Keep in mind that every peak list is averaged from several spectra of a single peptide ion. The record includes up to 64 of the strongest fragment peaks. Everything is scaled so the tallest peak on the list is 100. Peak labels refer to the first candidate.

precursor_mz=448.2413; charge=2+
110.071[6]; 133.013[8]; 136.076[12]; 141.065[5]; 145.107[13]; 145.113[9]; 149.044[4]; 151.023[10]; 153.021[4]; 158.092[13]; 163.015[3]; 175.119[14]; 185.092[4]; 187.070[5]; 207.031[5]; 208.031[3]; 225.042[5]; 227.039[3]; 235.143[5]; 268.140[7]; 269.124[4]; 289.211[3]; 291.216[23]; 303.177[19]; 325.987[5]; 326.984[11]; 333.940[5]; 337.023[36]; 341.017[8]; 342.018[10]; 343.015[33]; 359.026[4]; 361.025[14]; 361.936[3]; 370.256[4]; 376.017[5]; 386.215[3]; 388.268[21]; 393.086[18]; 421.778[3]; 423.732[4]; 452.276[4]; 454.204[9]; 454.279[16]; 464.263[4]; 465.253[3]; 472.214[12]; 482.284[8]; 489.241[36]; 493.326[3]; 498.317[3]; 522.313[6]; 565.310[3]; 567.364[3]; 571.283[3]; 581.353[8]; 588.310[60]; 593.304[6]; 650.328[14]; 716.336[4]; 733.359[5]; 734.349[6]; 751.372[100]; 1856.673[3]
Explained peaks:
m/z 588.310: y6+
m/z 489.241: y5+
m/z 303.177: y3+
m/z 650.328: b5+
m/z 175.119: y1+
m/z 158.092: y1-NH3+
m/z 145.107: intact tag
m/z 136.076: Imm-Y
m/z 472.214: y5-NH3+
m/z 593.304: b4+
m/z 464.263: b3+
m/z 565.310: a4+
m/z 571.283: y6-NH3+
Peptide call: [+144.1021]-YVGEGAR
Posterior probability: 0.99
Modified residues: an iTRAQ 4-plex tag on the N-terminus
Formula: C36[13C]3H62N11[15N]O12
Calculated mass: 894.4681 Da
Intensity explained: 30%
Backbone bonds with an ion: 6 of 6

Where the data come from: The biological source of the sample is Plasmodium falciparum. Fragmentation: HCD.